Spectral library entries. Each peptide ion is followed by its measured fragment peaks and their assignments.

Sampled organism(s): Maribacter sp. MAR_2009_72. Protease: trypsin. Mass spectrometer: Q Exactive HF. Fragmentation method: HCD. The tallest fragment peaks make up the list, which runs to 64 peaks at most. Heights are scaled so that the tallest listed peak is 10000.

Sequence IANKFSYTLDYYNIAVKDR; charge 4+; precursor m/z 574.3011
  {159.092, 910}
  {175.119, 4817} "y1"
  {183.112, 903}
  {185.128, 2561} "b2"
  {185.165, 898}
  {186.090, 907}
  {187.144, 2908} "internal TL-CO"
  {197.129, 1031} "internal TL-H2O"
  {201.123, 2075} "internal LD-CO"
  {215.103, 1272}
  {215.140, 1301} "internal TL"
  {226.119, 2092}
  {229.118, 1473} "internal LD"
  {233.165, 966}
  {249.122, 1700}
  {251.101, 2913} "internal SY"
  {278.114, 1754} "internal YN"
  {279.098, 1377} "internal DY"
  {286.140, 1304}
  {290.146, 1484} "y2"
  {299.139, 2178}
  {304.091, 1136}
  {312.156, 1825} "internal TLD-H2O"
  {330.166, 1034} "internal TLD"
  {360.166, 1148}
  {390.213, 1262} "internal NKF"
  {408.240, 1002} "y7++"
  {418.240, 2710} "y3"
  {442.163, 1096} "internal DYY"
  {458.591, 1316}
  {461.249, 947} "internal ANKF"
  {489.768, 3120} "y8++"
  {505.234, 941}
  {517.311, 3503} "y4"
  {528.818, 1853}
  {571.298, 3376} "y9++"
  {588.348, 10000} "y5"
  {610.354, 1548}
  {628.815, 6270} "y10++"
  {638.862, 2361}
  {642.431, 1211}
  {661.369, 958} "b6"
  {672.706, 1985}
  {685.358, 2450} "y11++"
  {687.386, 2002}
  {687.886, 2299}
  {701.434, 3726} "y6"
  {735.887, 1078} "y12++"
  {736.386, 1201} "y12++ iso1"
  {788.374, 1064} "b13-H2O++"
  {798.449, 1327} "y7-NH3"
  {815.475, 6641} "y7"
  {824.422, 916} "b7"
  {828.487, 1110}
  {860.926, 915} "y14++"
  {907.468, 1428} "b8-H2O"
  {919.466, 1926}
  {925.475, 1053} "b8"
  {934.464, 1804} "y15++"
  {961.513, 1218} "y8-NH3"
  {969.492, 1090}
  {978.537, 3428} "y8"
  {1141.591, 1396} "y9"
  {1256.633, 1656} "y10"
Assignment confidence: 99%

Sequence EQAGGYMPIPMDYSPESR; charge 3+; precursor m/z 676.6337
  {143.118, 721}
  {147.113, 1219}
  {153.102, 1661}
  {159.092, 716}
  {175.119, 649} "y1"
  {183.149, 1655} "internal PI-CO"
  {187.087, 505}
  {187.144, 1229}
  {201.106, 1842} "internal MP-CO"
  {201.124, 462}
  {211.144, 401} "internal PI"
  {229.099, 1132} "internal MP"
  {240.098, 769} "b2-H2O"
  {258.162, 919}
  {260.198, 632}
  {262.151, 1483} "y2"
  {266.125, 425}
  {278.113, 379} "internal GGY"
  {286.155, 834}
  {310.177, 879}
  {321.157, 428}
  {344.128, 1821} "internal PMD"
  {352.201, 436}
  {425.177, 1401} "b5-H2O"
  {432.187, 542}
  {442.719, 399}
  {460.181, 959}
  {468.246, 491}
  {471.221, 429} "y4-NH3"
  {480.190, 390}
  {482.310, 858}
  {488.245, 1558} "y4"
  {506.297, 2346}
  {541.234, 2822} "y9++"
  {560.245, 953}
  {575.280, 1606} "y5"
  {588.240, 1854} "b6-H2O"
  {591.222, 489}
  {605.352, 531}
  {606.250, 1532} "b6"
  {661.290, 380}
  {703.413, 493}
  {719.281, 905} "b7-H2O"
  {719.411, 692}
  {720.267, 591} "b7-NH3"
  {737.291, 3125} "b7"
  {738.339, 3799} "y6"
  {816.501, 769}
  {817.495, 428}
  {829.506, 396}
  {832.495, 663}
  {853.367, 4727} "y7"
  {855.385, 435}
  {900.446, 414}
  {913.475, 494}
  {947.427, 415} "b9"
  {951.565, 427}
  {954.461, 392}
  {984.406, 2737} "y8"
  {1031.591, 827}
  {1044.599, 440}
  {1081.461, 10000} "y9"
  {1130.655, 760}
  {1291.598, 477} "y11"
Assignment confidence: 99%